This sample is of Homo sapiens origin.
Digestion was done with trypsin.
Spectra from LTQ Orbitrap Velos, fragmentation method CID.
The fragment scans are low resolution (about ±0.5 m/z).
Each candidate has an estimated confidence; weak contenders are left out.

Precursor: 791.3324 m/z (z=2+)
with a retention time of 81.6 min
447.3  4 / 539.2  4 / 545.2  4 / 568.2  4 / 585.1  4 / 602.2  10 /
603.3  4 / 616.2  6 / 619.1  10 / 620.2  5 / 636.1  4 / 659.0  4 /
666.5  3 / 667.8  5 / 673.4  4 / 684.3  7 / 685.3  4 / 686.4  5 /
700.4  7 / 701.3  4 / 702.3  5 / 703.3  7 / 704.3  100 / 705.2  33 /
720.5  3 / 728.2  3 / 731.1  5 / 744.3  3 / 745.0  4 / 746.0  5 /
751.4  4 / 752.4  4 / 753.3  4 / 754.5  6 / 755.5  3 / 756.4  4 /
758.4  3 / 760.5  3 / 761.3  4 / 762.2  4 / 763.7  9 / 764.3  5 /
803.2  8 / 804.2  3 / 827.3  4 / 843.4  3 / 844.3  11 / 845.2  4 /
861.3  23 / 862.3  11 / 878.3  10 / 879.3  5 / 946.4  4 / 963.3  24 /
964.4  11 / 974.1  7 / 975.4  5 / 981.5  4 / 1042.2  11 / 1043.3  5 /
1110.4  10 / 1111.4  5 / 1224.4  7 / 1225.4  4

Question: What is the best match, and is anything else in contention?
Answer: DNQNFC[Carbamidomethyl]VPC[Carbamidomethyl]YEK[Label:13C(6)15N(2)] (99%)

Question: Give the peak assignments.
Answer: 447.3 -> y3+ | 602.2 -> b5-NH3+ | 603.3 -> b5-NH3+ isotope | 619.1 -> b5+ | 620.2 -> b5+ isotope | 704.3 -> y5+ | 705.2 -> y5+ isotope | 762.2 -> b6-NH3+ | 803.2 -> y6+ | 804.2 -> y6+ isotope | 861.3 -> b7-NH3+ | 862.3 -> b7-NH3+ isotope | 878.3 -> b7+ | 879.3 -> b7+ isotope | 946.4 -> y7-NH3+ | 963.3 -> y7+ | 964.4 -> y7+ isotope | 1110.4 -> y8+ | 1111.4 -> y8+ isotope | 1224.4 -> y9+ | 1225.4 -> y9+ isotope

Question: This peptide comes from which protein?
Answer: Four and a half LIM domains protein 2 (FHL2, Q14192), residues 145 to 156.

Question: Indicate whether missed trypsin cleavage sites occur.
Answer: Zero.

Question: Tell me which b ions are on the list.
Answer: b5 and b7.